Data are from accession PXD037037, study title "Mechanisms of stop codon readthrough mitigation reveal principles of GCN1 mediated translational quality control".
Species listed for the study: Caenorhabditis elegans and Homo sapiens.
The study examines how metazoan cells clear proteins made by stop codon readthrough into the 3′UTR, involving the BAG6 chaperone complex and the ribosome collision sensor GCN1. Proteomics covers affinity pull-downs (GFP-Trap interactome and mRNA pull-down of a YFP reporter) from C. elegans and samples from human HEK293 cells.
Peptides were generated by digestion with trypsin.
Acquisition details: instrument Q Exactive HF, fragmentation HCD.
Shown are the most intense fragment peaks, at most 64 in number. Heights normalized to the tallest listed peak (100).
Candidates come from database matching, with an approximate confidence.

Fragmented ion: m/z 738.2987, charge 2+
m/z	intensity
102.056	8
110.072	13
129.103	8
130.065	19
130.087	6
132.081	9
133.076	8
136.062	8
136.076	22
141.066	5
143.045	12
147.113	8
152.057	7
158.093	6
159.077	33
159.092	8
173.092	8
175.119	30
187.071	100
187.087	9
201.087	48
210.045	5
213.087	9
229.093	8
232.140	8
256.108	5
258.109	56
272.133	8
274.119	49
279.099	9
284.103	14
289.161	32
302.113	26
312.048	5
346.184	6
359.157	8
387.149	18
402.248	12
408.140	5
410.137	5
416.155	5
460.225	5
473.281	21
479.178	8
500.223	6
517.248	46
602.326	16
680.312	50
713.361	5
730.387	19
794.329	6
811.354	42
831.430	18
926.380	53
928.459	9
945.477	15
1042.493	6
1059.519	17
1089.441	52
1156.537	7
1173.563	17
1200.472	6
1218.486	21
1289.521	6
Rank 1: DAAEYDMYGNNGR
Estimated probability: 99%
Molecular formula: C60H86N18O24S
Theoretical neutral mass: 1474.5783 Da
Precursor error: +3.1 ppm
Intensity explained: 61%
Backbone bonds with an ion: 11 of 12
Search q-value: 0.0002
Protein's organism: Caenorhabditis elegans
Precursor neutral mass: 1474.583 Da
Order not shown by the fragments: D1-A2
Peak assignments:
102.056	8	imm E
110.072	13	unknown
129.103	8	unknown
130.065	19	unknown
130.087	6	unknown
132.081	9	unknown
133.076	8	unknown
136.062	8	unknown
136.076	22	imm Y
141.066	5	unknown
143.045	12	unknown
147.113	8	unknown
152.057	7	unknown
158.093	6	y1-NH3+
159.077	33	a2+
159.092	8	unknown
173.092	8	int AE-CO
175.119	30	y1+
187.071	100	b2+
187.087	9	unknown
201.087	48	int AE
210.045	5	unknown
213.087	9	unknown
229.093	8	int NN
232.140	8	y2+
256.108	5	unknown
258.109	56	b3+
272.133	8	unknown
274.119	49	unknown
279.099	9	int YD
284.103	14	unknown
289.161	32	unknown
302.113	26	unknown
312.048	5	unknown
346.184	6	y3+
359.157	8	a4+
387.149	18	b4+
402.248	12	unknown
408.140	5	int EYD
410.137	5	int YDM
416.155	5	unknown
460.225	5	y4+
473.281	21	unknown
479.178	8	int AEYD
500.223	6	y5-NH3+
517.248	46	y5+
602.326	16	unknown
680.312	50	y6+
713.361	5	unknown
730.387	19	unknown
794.329	6	y7-NH3+
811.354	42	y7+
831.430	18	unknown
926.380	53	y8+
928.459	9	unknown
945.477	15	unknown
1042.493	6	unknown
1059.519	17	unknown
1089.441	52	y9+
1156.537	7	unknown
1173.563	17	unknown
1200.472	6	y10-H2O+
1218.486	21	y10+
1289.521	6	y11+
Another precursor seems to contribute: DWNNNTQEAINR [z=2] - y2+ 289.161, b2+ 302.113, y3+ 402.248, b3+ 416.155, y4+ 473.281, y5+ 602.326, y6+ 730.387, y7+ 831.430, y8+ 945.477, y9+ 1059.519, y10+ 1173.563